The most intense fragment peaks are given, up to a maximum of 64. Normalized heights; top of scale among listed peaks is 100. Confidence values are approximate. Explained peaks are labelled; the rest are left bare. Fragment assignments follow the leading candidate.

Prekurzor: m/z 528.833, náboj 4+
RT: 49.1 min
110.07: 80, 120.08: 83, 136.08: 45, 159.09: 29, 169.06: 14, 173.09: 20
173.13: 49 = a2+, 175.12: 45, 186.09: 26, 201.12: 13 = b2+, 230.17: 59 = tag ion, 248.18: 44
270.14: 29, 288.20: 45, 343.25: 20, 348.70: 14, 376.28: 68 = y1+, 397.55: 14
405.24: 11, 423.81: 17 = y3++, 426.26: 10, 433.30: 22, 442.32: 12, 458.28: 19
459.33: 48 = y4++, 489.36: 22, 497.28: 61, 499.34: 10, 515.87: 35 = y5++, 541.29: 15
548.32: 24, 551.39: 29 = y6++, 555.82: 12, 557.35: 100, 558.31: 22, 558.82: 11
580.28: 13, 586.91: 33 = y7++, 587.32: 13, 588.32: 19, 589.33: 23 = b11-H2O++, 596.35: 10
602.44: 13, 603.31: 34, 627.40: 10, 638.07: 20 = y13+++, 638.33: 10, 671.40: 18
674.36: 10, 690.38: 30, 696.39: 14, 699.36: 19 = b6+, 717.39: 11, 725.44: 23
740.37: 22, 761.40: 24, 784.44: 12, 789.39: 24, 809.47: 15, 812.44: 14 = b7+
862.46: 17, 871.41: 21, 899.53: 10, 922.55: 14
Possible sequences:
1. SINRPMLQAAIALK(+229.16)K(+229.16) (confident)
Formula: C89[13C]8H172N24[15N]2O23S
Theoretical neutral mass: 2111.3018 Da
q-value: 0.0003
Order taken from the database: S1-I2, N3-M6, L13-K14

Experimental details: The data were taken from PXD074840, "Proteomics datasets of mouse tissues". Origin (species): Mus musculus. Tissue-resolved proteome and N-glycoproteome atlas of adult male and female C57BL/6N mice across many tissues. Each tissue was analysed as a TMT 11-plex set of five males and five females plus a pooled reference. Experimental condition: strain: C57BL/6N; sex: male and female mixed in TMT set. Enzyme used for proteolysis: trypsin. Measured on Orbitrap Exploris 240 (HCD).